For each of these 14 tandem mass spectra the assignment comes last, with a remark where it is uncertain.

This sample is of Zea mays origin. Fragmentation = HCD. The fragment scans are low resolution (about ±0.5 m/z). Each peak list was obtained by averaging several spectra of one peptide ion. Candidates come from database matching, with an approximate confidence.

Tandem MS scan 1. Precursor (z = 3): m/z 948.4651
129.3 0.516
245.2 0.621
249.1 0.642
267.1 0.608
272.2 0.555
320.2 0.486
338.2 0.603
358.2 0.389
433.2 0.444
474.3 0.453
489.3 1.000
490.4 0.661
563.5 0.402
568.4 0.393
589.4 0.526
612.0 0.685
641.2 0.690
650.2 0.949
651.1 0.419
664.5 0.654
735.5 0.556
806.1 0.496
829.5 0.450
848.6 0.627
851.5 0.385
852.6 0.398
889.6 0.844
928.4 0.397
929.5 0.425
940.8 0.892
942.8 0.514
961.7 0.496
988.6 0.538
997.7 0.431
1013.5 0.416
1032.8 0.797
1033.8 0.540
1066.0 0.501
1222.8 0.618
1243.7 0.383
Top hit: DEIAGDLHIGEQLETPHVNADDLSVR
Conf.: probable
Calculated monoisotopic mass: 2842.3733 Da
Backbone bonds with an ion: 12 of 25
Annotated peaks:
129.3 0.516 <unassigned>
245.2 0.621 <b2>
249.1 0.642 <unassigned>
267.1 0.608 <unassigned>
272.2 0.555 <unassigned>
320.2 0.486 <unassigned>
338.2 0.603 <unassigned>
358.2 0.389 <b3>
433.2 0.444 <unassigned>
474.3 0.453 <y4>
489.3 1.000 <unassigned>
490.4 0.661 <unassigned>
563.5 0.402 <y10++>
568.4 0.393 <unassigned>
589.4 0.526 <y5>
612.0 0.685 <y11++>
641.2 0.690 <unassigned>
650.2 0.949 <unassigned>
651.1 0.419 <unassigned>
664.5 0.654 <unassigned>
735.5 0.556 <unassigned>
806.1 0.496 <y22+++>
829.5 0.450 <unassigned>
848.6 0.627 <unassigned>
851.5 0.385 <b8>
852.6 0.398 <unassigned>
889.6 0.844 <y8>
928.4 0.397 <b17++>
929.5 0.425 <unassigned>
940.8 0.892 <y17++>
942.8 0.514 <p-H2O+++>
961.7 0.496 <unassigned>
988.6 0.538 <y9>
997.7 0.431 <unassigned>
1013.5 0.416 <unassigned>
1032.8 0.797 <unassigned>
1033.8 0.540 <unassigned>
1066.0 0.501 <y19++>
1222.8 0.618 <y11>
1243.7 0.383 <y23++>

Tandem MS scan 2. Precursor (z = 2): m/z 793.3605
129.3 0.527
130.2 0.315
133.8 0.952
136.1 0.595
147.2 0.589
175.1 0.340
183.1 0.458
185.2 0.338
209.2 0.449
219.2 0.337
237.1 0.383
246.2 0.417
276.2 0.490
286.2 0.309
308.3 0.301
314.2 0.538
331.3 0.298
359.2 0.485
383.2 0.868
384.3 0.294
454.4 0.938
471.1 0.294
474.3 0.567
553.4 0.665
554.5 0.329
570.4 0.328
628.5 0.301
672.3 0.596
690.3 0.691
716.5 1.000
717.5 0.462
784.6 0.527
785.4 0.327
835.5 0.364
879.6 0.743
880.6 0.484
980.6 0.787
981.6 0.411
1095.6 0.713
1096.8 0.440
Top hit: C(+57.02)GLC(+57.02)DTYYVAHVK
Conf.: secure
Calculated monoisotopic mass: 1584.7065 Da
Backbone bonds with an ion: 10 of 12
Annotated peaks:
129.3 0.527 <y1-H2O>
130.2 0.315 <unassigned>
133.8 0.952 <unassigned>
136.1 0.595 <imm. Y>
147.2 0.589 <y1>
175.1 0.340 <unassigned>
183.1 0.458 <unassigned>
185.2 0.338 <unassigned>
209.2 0.449 <unassigned>
219.2 0.337 <unassigned>
237.1 0.383 <unassigned>
246.2 0.417 <y2>
276.2 0.490 <unassigned>
286.2 0.309 <unassigned>
308.3 0.301 <unassigned>
314.2 0.538 <unassigned>
331.3 0.298 <b3>
359.2 0.485 <unassigned>
383.2 0.868 <y3>
384.3 0.294 <y3 13C>
454.4 0.938 <y4>
471.1 0.294 <unassigned>
474.3 0.567 <unassigned>
553.4 0.665 <y5>
554.5 0.329 <y5 13C>
570.4 0.328 <unassigned>
628.5 0.301 <y10++>
672.3 0.596 <unassigned>
690.3 0.691 <unassigned>
716.5 1.000 <y6>
717.5 0.462 <y6 13C>
784.6 0.527 <p-H2O++>
785.4 0.327 <unassigned>
835.5 0.364 <unassigned>
879.6 0.743 <y7>
880.6 0.484 <y7 13C>
980.6 0.787 <y8>
981.6 0.411 <y8 13C>
1095.6 0.713 <y9>
1096.8 0.440 <y9 13C>

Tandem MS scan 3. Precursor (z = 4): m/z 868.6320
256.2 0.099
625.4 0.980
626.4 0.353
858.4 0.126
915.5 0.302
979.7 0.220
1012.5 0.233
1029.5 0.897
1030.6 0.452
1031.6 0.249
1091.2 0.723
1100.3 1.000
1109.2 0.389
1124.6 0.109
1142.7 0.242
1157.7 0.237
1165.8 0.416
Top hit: EGEGC(+57.02)DRPGAGDEVEVHYTGTLIDGTMFDSTR
Conf.: uncertain
Annotated peaks:
256.2 0.099 <unassigned>
625.4 0.980 <y5>
626.4 0.353 <y5 13C>
858.4 0.126 <unassigned>
915.5 0.302 <unassigned>
979.7 0.220 <b18++>
1012.5 0.233 <y9-NH3 or b10-NH3>
1029.5 0.897 <y9 or b10>
1030.6 0.452 <unassigned>
1031.6 0.249 <unassigned>
1091.2 0.723 <unassigned>
1100.3 1.000 <b31+++ or b21-H2O++>
1109.2 0.389 <b21++>
1124.6 0.109 <y10-H2O>
1142.7 0.242 <y10>
1157.7 0.237 <unassigned>
1165.8 0.416 <b22++>

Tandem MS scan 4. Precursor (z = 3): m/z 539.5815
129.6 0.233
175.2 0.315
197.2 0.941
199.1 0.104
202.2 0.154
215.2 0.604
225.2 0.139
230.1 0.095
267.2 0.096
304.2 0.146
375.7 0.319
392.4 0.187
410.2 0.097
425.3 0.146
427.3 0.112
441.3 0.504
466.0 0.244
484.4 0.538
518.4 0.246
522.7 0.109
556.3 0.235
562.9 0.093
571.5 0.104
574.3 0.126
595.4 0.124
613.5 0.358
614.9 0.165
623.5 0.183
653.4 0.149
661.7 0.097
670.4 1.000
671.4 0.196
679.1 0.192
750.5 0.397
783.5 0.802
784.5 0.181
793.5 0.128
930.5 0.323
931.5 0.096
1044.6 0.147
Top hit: EIESNNFLNDHER
Conf.: secure
Calculated monoisotopic mass: 1615.7227 Da
Backbone bonds with an ion: 9 of 12
Annotated peaks:
129.6 0.233 <unassigned>
175.2 0.315 <y1>
197.2 0.941 <unassigned>
199.1 0.104 <unassigned>
202.2 0.154 <unassigned>
215.2 0.604 <a2>
225.2 0.139 <b2-H2O>
230.1 0.095 <unassigned>
267.2 0.096 <unassigned>
304.2 0.146 <y2>
375.7 0.319 <unassigned>
392.4 0.187 <y6++>
410.2 0.097 <unassigned>
425.3 0.146 <unassigned>
427.3 0.112 <unassigned>
441.3 0.504 <y3>
466.0 0.244 <y7++>
484.4 0.538 <unassigned>
518.4 0.246 <unassigned>
522.7 0.109 <y8++ or b9-H2O++>
556.3 0.235 <y4>
562.9 0.093 <unassigned>
571.5 0.104 <unassigned>
574.3 0.126 <unassigned>
595.4 0.124 <unassigned>
613.5 0.358 <unassigned>
614.9 0.165 <unassigned>
623.5 0.183 <y10++>
653.4 0.149 <y5-NH3>
661.7 0.097 <unassigned>
670.4 1.000 <y5>
671.4 0.196 <y5 13C>
679.1 0.192 <y11-H2O++>
750.5 0.397 <unassigned>
783.5 0.802 <y6>
784.5 0.181 <y6 13C>
793.5 0.128 <unassigned>
930.5 0.323 <y7>
931.5 0.096 <y7 13C>
1044.6 0.147 <y8>

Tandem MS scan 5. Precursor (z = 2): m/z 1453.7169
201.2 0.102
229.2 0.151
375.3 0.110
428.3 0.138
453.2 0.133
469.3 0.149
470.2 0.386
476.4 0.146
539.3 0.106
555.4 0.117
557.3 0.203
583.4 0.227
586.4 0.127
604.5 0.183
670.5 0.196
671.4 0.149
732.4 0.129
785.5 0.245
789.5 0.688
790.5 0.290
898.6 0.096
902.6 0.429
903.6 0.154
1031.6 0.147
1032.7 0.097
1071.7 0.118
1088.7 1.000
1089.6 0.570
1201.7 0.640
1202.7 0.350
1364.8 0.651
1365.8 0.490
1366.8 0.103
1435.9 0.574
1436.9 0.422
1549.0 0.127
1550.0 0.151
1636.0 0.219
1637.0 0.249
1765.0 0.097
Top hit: AQVEEIDIDEESLAYLGEIGQQTSLR
Conf.: secure
Calculated monoisotopic mass: 2905.4193 Da
Backbone bonds with an ion: 19 of 25
Annotated peaks:
201.2 0.102 <unassigned>
229.2 0.151 <unassigned>
375.3 0.110 <y3>
428.3 0.138 <b4>
453.2 0.133 <unassigned>
469.3 0.149 <unassigned>
470.2 0.386 <unassigned>
476.4 0.146 <y4>
539.3 0.106 <b5-H2O>
555.4 0.117 <unassigned>
557.3 0.203 <b5>
583.4 0.227 <unassigned>
586.4 0.127 <y5-H2O>
604.5 0.183 <y5>
670.5 0.196 <b6>
671.4 0.149 <unassigned>
732.4 0.129 <y6>
785.5 0.245 <b7>
789.5 0.688 <y7>
790.5 0.290 <y7 13C>
898.6 0.096 <b8>
902.6 0.429 <y8>
903.6 0.154 <y8 13C>
1031.6 0.147 <y9>
1032.7 0.097 <y9 13C>
1071.7 0.118 <y10-NH3>
1088.7 1.000 <y10>
1089.6 0.570 <y10 13C>
1201.7 0.640 <y11>
1202.7 0.350 <y11 13C>
1364.8 0.651 <y12>
1365.8 0.490 <y12 13C>
1366.8 0.103 <unassigned>
1435.9 0.574 <y13>
1436.9 0.422 <y13 13C>
1549.0 0.127 <y14>
1550.0 0.151 <y14 13C>
1636.0 0.219 <y15>
1637.0 0.249 <y15 13C>
1765.0 0.097 <y16>

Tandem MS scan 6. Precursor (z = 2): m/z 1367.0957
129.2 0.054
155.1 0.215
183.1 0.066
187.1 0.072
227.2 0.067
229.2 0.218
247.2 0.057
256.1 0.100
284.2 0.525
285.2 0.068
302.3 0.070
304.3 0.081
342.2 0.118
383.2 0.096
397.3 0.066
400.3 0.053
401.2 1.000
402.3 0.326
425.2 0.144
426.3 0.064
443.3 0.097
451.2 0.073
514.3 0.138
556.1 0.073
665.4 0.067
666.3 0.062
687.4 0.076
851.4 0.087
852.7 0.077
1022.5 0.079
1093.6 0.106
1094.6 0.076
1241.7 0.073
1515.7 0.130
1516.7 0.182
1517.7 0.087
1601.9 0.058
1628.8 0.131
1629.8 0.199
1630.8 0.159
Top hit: C(+57.02)VAHLTGEGN(+0.98)AFC(+57.02)DLPEDTMLPGEV
Conf.: uncertain
Annotated peaks:
129.2 0.054 <unassigned>
155.1 0.215 <unassigned>
183.1 0.066 <unassigned>
187.1 0.072 <unassigned>
227.2 0.067 <unassigned>
229.2 0.218 <y2-H2O>
247.2 0.057 <y2>
256.1 0.100 <unassigned>
284.2 0.525 <unassigned>
285.2 0.068 <unassigned>
302.3 0.070 <unassigned>
304.3 0.081 <y3>
342.2 0.118 <unassigned>
383.2 0.096 <y4-H2O>
397.3 0.066 <unassigned>
400.3 0.053 <unassigned>
401.2 1.000 <y4>
402.3 0.326 <y4 13C>
425.2 0.144 <unassigned>
426.3 0.064 <unassigned>
443.3 0.097 <unassigned>
451.2 0.073 <b4-NH3>
514.3 0.138 <y5>
556.1 0.073 <unassigned>
665.4 0.067 <b6-NH3>
666.3 0.062 <unassigned>
687.4 0.076 <unassigned>
851.4 0.087 <b8-NH3>
852.7 0.077 <unassigned>
1022.5 0.079 <b10-H2O>
1093.6 0.106 <b11-H2O>
1094.6 0.076 <unassigned>
1241.7 0.073 <b12-NH3>
1515.7 0.130 <b14-H2O>
1516.7 0.182 <b14-NH3>
1517.7 0.087 <b14-NH3 13C>
1601.9 0.058 <unassigned>
1628.8 0.131 <b15-H2O>
1629.8 0.199 <b15-NH3>
1630.8 0.159 <b15-NH3 13C>

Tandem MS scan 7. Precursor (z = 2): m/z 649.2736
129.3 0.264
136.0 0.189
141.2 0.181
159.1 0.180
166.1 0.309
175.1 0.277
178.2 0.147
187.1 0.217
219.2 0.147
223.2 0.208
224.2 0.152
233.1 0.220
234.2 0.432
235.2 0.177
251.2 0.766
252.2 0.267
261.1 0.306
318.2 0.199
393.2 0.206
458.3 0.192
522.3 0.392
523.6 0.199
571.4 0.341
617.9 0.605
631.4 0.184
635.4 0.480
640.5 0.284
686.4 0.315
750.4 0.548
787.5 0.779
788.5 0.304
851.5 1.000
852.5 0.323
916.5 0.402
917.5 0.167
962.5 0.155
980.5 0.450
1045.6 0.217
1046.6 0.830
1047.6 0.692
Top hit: ADMETDLEM(+15.99)AR
Conf.: secure
Calculated monoisotopic mass: 1296.5326 Da
Backbone bonds with an ion: 8 of 10
Annotated peaks:
129.3 0.264 <unassigned>
136.0 0.189 <unassigned>
141.2 0.181 <unassigned>
159.1 0.180 <a2>
166.1 0.309 <unassigned>
175.1 0.277 <y1>
178.2 0.147 <unassigned>
187.1 0.217 <b2>
219.2 0.147 <unassigned>
223.2 0.208 <unassigned>
224.2 0.152 <unassigned>
233.1 0.220 <unassigned>
234.2 0.432 <unassigned>
235.2 0.177 <unassigned>
251.2 0.766 <unassigned>
252.2 0.267 <unassigned>
261.1 0.306 <unassigned>
318.2 0.199 <b3>
393.2 0.206 <y3>
458.3 0.192 <unassigned>
522.3 0.392 <y4>
523.6 0.199 <unassigned>
571.4 0.341 <unassigned>
617.9 0.605 <unassigned>
631.4 0.184 <unassigned>
635.4 0.480 <y5>
640.5 0.284 <p-H2O++>
686.4 0.315 <unassigned>
750.4 0.548 <y6>
787.5 0.779 <unassigned>
788.5 0.304 <unassigned>
851.5 1.000 <y7>
852.5 0.323 <y7 13C>
916.5 0.402 <unassigned>
917.5 0.167 <unassigned>
962.5 0.155 <y8-H2O>
980.5 0.450 <y8>
1045.6 0.217 <unassigned>
1046.6 0.830 <unassigned>
1047.6 0.692 <unassigned>

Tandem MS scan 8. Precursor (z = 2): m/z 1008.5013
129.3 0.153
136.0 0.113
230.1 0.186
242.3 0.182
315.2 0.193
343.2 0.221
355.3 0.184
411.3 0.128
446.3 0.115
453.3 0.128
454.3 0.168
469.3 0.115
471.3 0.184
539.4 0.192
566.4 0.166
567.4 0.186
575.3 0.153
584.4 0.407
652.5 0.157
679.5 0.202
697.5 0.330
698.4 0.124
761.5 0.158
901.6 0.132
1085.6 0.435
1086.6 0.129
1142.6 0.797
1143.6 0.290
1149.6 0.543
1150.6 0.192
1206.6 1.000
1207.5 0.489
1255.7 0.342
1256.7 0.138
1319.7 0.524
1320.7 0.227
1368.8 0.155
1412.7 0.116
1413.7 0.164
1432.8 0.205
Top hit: DGGIQLLLGPSGM(+15.99)GEEGELK
Conf.: secure
Calculated monoisotopic mass: 2014.9881 Da
Backbone bonds with an ion: 9 of 19
Annotated peaks:
129.3 0.153 <unassigned>
136.0 0.113 <unassigned>
230.1 0.186 <b3>
242.3 0.182 <y2-H2O>
315.2 0.193 <a4>
343.2 0.221 <b4>
355.3 0.184 <unassigned>
411.3 0.128 <unassigned>
446.3 0.115 <y4>
453.3 0.128 <b5-H2O>
454.3 0.168 <b5-NH3>
469.3 0.115 <unassigned>
471.3 0.184 <b5>
539.4 0.192 <unassigned>
566.4 0.166 <b6-H2O or y11-H2O++>
567.4 0.186 <b6-NH3>
575.3 0.153 <y5 or y11++>
584.4 0.407 <b6>
652.5 0.157 <unassigned>
679.5 0.202 <b7-H2O>
697.5 0.330 <b7>
698.4 0.124 <b7 13C>
761.5 0.158 <y7>
901.6 0.132 <unassigned>
1085.6 0.435 <unassigned>
1086.6 0.129 <unassigned>
1142.6 0.797 <unassigned>
1143.6 0.290 <unassigned>
1149.6 0.543 <y11>
1150.6 0.192 <y11 13C>
1206.6 1.000 <y12>
1207.5 0.489 <y12 13C>
1255.7 0.342 <b13>
1256.7 0.138 <b13 13C>
1319.7 0.524 <y13>
1320.7 0.227 <y13 13C>
1368.8 0.155 <unassigned>
1412.7 0.116 <unassigned>
1413.7 0.164 <a15>
1432.8 0.205 <y14>

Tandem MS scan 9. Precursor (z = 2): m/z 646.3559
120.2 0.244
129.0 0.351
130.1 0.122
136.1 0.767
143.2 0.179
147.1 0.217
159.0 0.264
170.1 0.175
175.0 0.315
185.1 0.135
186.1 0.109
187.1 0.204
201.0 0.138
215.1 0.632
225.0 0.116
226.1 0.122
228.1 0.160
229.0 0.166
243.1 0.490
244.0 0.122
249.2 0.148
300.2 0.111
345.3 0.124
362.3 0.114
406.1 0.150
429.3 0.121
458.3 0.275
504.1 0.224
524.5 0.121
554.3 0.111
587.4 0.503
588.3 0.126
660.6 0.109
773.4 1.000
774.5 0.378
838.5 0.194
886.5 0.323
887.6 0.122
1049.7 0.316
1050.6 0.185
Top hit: ELYLWELVAR
Conf.: secure
Calculated monoisotopic mass: 1290.6972 Da
Backbone bonds with an ion: 7 of 9
Annotated peaks:
120.2 0.244 <unassigned>
129.0 0.351 <unassigned>
130.1 0.122 <unassigned>
136.1 0.767 <imm. Y>
143.2 0.179 <unassigned>
147.1 0.217 <unassigned>
159.0 0.264 <imm. W>
170.1 0.175 <unassigned>
175.0 0.315 <y1>
185.1 0.135 <unassigned>
186.1 0.109 <unassigned>
187.1 0.204 <unassigned>
201.0 0.138 <unassigned>
215.1 0.632 <a2>
225.0 0.116 <unassigned>
226.1 0.122 <b2-NH3>
228.1 0.160 <y2-H2O>
229.0 0.166 <y2-NH3>
243.1 0.490 <b2>
244.0 0.122 <unassigned>
249.2 0.148 <unassigned>
300.2 0.111 <unassigned>
345.3 0.124 <y3>
362.3 0.114 <unassigned>
406.1 0.150 <b3>
429.3 0.121 <unassigned>
458.3 0.275 <y4>
504.1 0.224 <unassigned>
524.5 0.121 <unassigned>
554.3 0.111 <unassigned>
587.4 0.503 <y5>
588.3 0.126 <y5 13C>
660.6 0.109 <unassigned>
773.4 1.000 <y6>
774.5 0.378 <y6 13C>
838.5 0.194 <unassigned>
886.5 0.323 <y7>
887.6 0.122 <y7 13C>
1049.7 0.316 <y8>
1050.6 0.185 <y8 13C>

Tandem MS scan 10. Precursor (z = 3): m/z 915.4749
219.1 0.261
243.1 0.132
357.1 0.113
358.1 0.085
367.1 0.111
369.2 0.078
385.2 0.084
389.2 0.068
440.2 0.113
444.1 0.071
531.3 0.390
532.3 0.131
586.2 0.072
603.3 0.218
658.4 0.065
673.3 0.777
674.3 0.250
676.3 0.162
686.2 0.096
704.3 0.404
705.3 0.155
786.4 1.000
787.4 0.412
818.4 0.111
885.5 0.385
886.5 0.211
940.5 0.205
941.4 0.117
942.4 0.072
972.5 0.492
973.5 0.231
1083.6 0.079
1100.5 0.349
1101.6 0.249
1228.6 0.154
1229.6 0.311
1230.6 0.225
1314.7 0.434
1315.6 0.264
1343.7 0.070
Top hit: FAEADGIIVNTAAELEQSVLAAIADGR
Conf.: probable
Calculated monoisotopic mass: 2743.4028 Da
Backbone bonds with an ion: 9 of 26
Annotated peaks:
219.1 0.261 <b2>
243.1 0.132 <unassigned>
357.1 0.113 <unassigned>
358.1 0.085 <unassigned>
367.1 0.111 <unassigned>
369.2 0.078 <unassigned>
385.2 0.084 <unassigned>
389.2 0.068 <unassigned>
440.2 0.113 <unassigned>
444.1 0.071 <unassigned>
531.3 0.390 <y5>
532.3 0.131 <y5 13C>
586.2 0.072 <unassigned>
603.3 0.218 <unassigned>
658.4 0.065 <unassigned>
673.3 0.777 <y7>
674.3 0.250 <y7 13C>
676.3 0.162 <a7>
686.2 0.096 <b7-H2O>
704.3 0.404 <b7>
705.3 0.155 <b7 13C>
786.4 1.000 <y8>
787.4 0.412 <y8 13C>
818.4 0.111 <unassigned>
885.5 0.385 <y9>
886.5 0.211 <y9 13C>
940.5 0.205 <unassigned>
941.4 0.117 <unassigned>
942.4 0.072 <unassigned>
972.5 0.492 <y10>
973.5 0.231 <y10 13C>
1083.6 0.079 <y11-NH3>
1100.5 0.349 <y11>
1101.6 0.249 <y11 13C>
1228.6 0.154 <unassigned>
1229.6 0.311 <y12>
1230.6 0.225 <y12 13C>
1314.7 0.434 <unassigned>
1315.6 0.264 <unassigned>
1343.7 0.070 <unassigned>

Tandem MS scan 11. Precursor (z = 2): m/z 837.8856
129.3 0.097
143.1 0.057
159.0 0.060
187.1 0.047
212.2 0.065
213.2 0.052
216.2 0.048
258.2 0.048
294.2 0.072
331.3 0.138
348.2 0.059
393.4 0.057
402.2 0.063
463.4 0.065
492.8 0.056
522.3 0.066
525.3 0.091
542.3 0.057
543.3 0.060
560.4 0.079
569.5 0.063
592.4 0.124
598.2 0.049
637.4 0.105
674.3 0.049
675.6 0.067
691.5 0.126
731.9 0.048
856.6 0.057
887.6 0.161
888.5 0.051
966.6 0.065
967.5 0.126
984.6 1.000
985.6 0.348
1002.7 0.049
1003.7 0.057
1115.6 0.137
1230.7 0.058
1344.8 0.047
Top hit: ASATNDMPPVVEDNSK
Conf.: secure
Calculated monoisotopic mass: 1673.7567 Da
Backbone bonds with an ion: 8 of 15
Annotated peaks:
129.3 0.097 <y1-H2O>
143.1 0.057 <unassigned>
159.0 0.060 <b2>
187.1 0.047 <unassigned>
212.2 0.065 <b3-H2O>
213.2 0.052 <unassigned>
216.2 0.048 <y2-H2O>
258.2 0.048 <unassigned>
294.2 0.072 <unassigned>
331.3 0.138 <b4>
348.2 0.059 <y3>
393.4 0.057 <unassigned>
402.2 0.063 <unassigned>
463.4 0.065 <y4>
492.8 0.056 <unassigned>
522.3 0.066 <unassigned>
525.3 0.091 <unassigned>
542.3 0.057 <b6-H2O>
543.3 0.060 <b6-NH3>
560.4 0.079 <b6>
569.5 0.063 <unassigned>
592.4 0.124 <y5>
598.2 0.049 <unassigned>
637.4 0.105 <unassigned>
674.3 0.049 <b7-NH3>
675.6 0.067 <unassigned>
691.5 0.126 <y6 or b7>
731.9 0.048 <unassigned>
856.6 0.057 <unassigned>
887.6 0.161 <y8>
888.5 0.051 <y8 13C>
966.6 0.065 <unassigned>
967.5 0.126 <b10-NH3>
984.6 1.000 <y9 or b10>
985.6 0.348 <unassigned>
1002.7 0.049 <unassigned>
1003.7 0.057 <unassigned>
1115.6 0.137 <y10>
1230.7 0.058 <y11>
1344.8 0.047 <y12>

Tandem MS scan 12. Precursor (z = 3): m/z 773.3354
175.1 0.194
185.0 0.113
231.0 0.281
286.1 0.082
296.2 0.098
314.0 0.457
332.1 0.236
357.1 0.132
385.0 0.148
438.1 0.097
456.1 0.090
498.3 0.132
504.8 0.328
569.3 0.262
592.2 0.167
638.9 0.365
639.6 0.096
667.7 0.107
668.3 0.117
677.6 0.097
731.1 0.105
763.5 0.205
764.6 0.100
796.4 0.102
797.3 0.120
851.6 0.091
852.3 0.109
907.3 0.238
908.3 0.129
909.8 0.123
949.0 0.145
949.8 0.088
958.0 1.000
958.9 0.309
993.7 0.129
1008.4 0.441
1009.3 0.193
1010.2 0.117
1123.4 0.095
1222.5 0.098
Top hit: DDTAPN(+0.98)GN(+0.98)AHTVDPNEVAHADR
Conf.: secure
Calculated monoisotopic mass: 2316.9843 Da
Backbone bonds with an ion: 15 of 21
Annotated peaks:
175.1 0.194 <y1>
185.0 0.113 <unassigned>
231.0 0.281 <b2>
286.1 0.082 <unassigned>
296.2 0.098 <unassigned>
314.0 0.457 <b3-H2O>
332.1 0.236 <b3>
357.1 0.132 <unassigned>
385.0 0.148 <b4-H2O>
438.1 0.097 <unassigned>
456.1 0.090 <y8++>
498.3 0.132 <y4>
504.8 0.328 <y9++>
569.3 0.262 <y5>
592.2 0.167 <unassigned>
638.9 0.365 <unassigned>
639.6 0.096 <unassigned>
667.7 0.107 <unassigned>
668.3 0.117 <y6>
677.6 0.097 <unassigned>
731.1 0.105 <y13++>
763.5 0.205 <unassigned>
764.6 0.100 <unassigned>
796.4 0.102 <unassigned>
797.3 0.120 <y7>
851.6 0.091 <unassigned>
852.3 0.109 <y16++>
907.3 0.238 <unassigned>
908.3 0.129 <unassigned>
909.8 0.123 <y17++>
949.0 0.145 <unassigned>
949.8 0.088 <unassigned>
958.0 1.000 <y18++>
958.9 0.309 <unassigned>
993.7 0.129 <unassigned>
1008.4 0.441 <y9>
1009.3 0.193 <y9 13C>
1010.2 0.117 <unassigned>
1123.4 0.095 <y10>
1222.5 0.098 <y11>

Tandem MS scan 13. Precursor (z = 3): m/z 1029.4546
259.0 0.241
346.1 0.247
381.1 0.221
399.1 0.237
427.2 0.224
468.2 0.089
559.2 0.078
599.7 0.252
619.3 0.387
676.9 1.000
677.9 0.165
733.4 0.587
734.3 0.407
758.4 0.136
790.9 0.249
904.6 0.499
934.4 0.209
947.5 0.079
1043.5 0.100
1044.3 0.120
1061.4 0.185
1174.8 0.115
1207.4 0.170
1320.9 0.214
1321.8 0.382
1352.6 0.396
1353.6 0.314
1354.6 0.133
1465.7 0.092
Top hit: EESVNDTM(+15.99)EN(+0.98)LNLDLPGHQAQDGNTAEK
Conf.: outside chance
Other candidates: EESVNDTM(+15.99)ENLN(+0.98)LDLPGHQAQDGNTAEK - outside chance; EESVN(+0.98)DTM(+15.99)ENLNLDLPGHQAQDGNTAEK - outside chance
Too few site-determining ions to place the modification firmly.
Annotated peaks under the best match:
259.0 0.241 <b2>
346.1 0.247 <b3>
381.1 0.221 <unassigned>
399.1 0.237 <unassigned>
427.2 0.224 <b4-H2O>
468.2 0.089 <unassigned>
559.2 0.078 <b5>
599.7 0.252 <y11++>
619.3 0.387 <y6>
676.9 1.000 <y13++>
677.9 0.165 <unassigned>
733.4 0.587 <y14++>
734.3 0.407 <y7>
758.4 0.136 <unassigned>
790.9 0.249 <y15++>
904.6 0.499 <y17++>
934.4 0.209 <unassigned>
947.5 0.079 <unassigned>
1043.5 0.100 <y10-H2O>
1044.3 0.120 <y10-NH3>
1061.4 0.185 <y10>
1174.8 0.115 <unassigned>
1207.4 0.170 <y22++>
1320.9 0.214 <unassigned>
1321.8 0.382 <y24++>
1352.6 0.396 <y13>
1353.6 0.314 <y13 13C>
1354.6 0.133 <unassigned>
1465.7 0.092 <y14>

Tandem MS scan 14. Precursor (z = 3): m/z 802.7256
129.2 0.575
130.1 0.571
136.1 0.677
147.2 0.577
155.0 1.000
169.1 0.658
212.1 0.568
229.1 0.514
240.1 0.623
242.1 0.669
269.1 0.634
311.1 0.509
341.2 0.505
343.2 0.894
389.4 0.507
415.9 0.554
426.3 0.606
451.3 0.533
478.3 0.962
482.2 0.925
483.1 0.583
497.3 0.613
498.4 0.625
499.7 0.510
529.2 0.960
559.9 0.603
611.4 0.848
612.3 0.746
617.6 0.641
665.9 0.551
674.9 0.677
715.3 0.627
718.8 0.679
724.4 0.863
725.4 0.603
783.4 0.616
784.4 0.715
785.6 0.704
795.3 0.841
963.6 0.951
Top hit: DLPNGLM(+15.99)TISPGSSGPAALST(+79.97)PVK
Conf.: probable
Other candidates: DLPNGLM(+15.99)TISPGSSGPAALS(+79.97)TPVK - outside chance
Too few site-determining ions to place the modification firmly.
Calculated monoisotopic mass: 2405.1549 Da
Backbone bonds with an ion: 10 of 23
Annotated peaks under the best match:
129.2 0.575 <y1-H2O>
130.1 0.571 <unassigned>
136.1 0.677 <unassigned>
147.2 0.577 <y1>
155.0 1.000 <unassigned>
169.1 0.658 <unassigned>
212.1 0.568 <unassigned>
229.1 0.514 <b2>
240.1 0.623 <unassigned>
242.1 0.669 <unassigned>
269.1 0.634 <unassigned>
311.1 0.509 <unassigned>
341.2 0.505 <unassigned>
343.2 0.894 <y3>
389.4 0.507 <unassigned>
415.9 0.554 <unassigned>
426.3 0.606 <y4-H3PO4>
451.3 0.533 <unassigned>
478.3 0.962 <unassigned>
482.2 0.925 <unassigned>
483.1 0.583 <unassigned>
497.3 0.613 <b5>
498.4 0.625 <unassigned>
499.7 0.510 <unassigned>
529.2 0.960 <unassigned>
559.9 0.603 <unassigned>
611.4 0.848 <y5>
612.3 0.746 <unassigned>
617.6 0.641 <unassigned>
665.9 0.551 <unassigned>
674.9 0.677 <y14++>
715.3 0.627 <unassigned>
718.8 0.679 <y15++>
724.4 0.863 <y6>
725.4 0.603 <unassigned>
783.4 0.616 <unassigned>
784.4 0.715 <unassigned>
785.6 0.704 <unassigned>
795.3 0.841 <y7>
963.6 0.951 <y9>